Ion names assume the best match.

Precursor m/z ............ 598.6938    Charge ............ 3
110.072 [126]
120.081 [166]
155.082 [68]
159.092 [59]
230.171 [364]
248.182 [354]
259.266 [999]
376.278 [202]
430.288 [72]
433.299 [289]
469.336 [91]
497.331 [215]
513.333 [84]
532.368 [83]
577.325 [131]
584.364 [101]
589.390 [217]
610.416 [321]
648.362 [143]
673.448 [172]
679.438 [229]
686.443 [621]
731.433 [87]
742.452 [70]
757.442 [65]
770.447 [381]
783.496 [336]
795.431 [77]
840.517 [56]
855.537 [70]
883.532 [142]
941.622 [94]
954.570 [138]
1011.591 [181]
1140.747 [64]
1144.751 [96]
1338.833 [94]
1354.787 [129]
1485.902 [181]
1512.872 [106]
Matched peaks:
376.278  y1 +K[TMT6plex]
433.299  y2 +G
532.368  y3 +V
589.390  y4 +G
686.443  y5 +P
783.496  y6 +P
840.517  y7 +G
497.331  b3 +[TMT6plex]-GPI
610.416  b4 +L
770.447  b5 +C[Carbamidomethyl]
883.532  b6 +L
954.570  b7 +A
1011.591  b8 +G
469.336  a3
742.452  a5
855.537  a6
155.082  int GP
230.171  cleaved tag
Interpretation: [TMT6plex]-GPILC[Carbamidomethyl]LAGPPGVGK[TMT6plex]
Assignment confidence: secure, 99%
Formula: C76[13C]8H142N18[15N]2O20S
Calculated monoisotopic mass: 1793.0639 Da
Intensity explained: 51%
Bonds covered: 11 of 13
Protein: Lon protease 1 (lon1, P37945)
Protein positions: 347-360
Taxon: Bacillus subtilis
Order not fixed by the main ion series: G1-I3

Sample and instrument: The origin of the sample is Bacillus subtilis PY79. Experimental condition: strain: PY79; material: mature spores; extract: high pH reversed-phase peptide fraction; fraction: 8. The enzyme used for digestion was trypsin. The instrument in this experiment was Orbitrap Fusion.